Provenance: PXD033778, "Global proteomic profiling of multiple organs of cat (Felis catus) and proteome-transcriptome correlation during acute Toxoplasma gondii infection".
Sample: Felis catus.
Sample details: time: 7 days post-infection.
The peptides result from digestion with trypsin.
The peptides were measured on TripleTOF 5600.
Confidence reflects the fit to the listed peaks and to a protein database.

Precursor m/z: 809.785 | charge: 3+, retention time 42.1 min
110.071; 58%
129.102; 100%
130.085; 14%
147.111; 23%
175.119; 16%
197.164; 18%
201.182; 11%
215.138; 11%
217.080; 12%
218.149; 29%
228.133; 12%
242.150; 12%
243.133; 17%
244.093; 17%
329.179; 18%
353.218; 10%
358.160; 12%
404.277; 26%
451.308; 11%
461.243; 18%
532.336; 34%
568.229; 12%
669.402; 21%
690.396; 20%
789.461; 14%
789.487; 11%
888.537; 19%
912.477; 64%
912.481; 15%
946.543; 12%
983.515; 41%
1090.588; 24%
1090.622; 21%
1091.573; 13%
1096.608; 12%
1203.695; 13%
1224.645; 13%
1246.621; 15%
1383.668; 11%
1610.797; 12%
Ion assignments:
110.071  immonium H
175.119  y1
329.179  internal-QIS
404.277  b1
532.336  b2
669.402  b3
690.396  y6
789.461  y7
888.537  y8
912.481  b5
983.515  b6
1090.588  y10
1096.608  b7
1203.695  y11
1224.645  b8
Likeliest peptide: [iTRAQ8plex]-VQHQDALQISDVVMASLLR (prob. 0.99)
Chemical formula: C98[13C]7H179N30[15N]O32S | Calculated mass: 2426.3258 Da | Explained intensity: 41% | Bond coverage: 12 of 18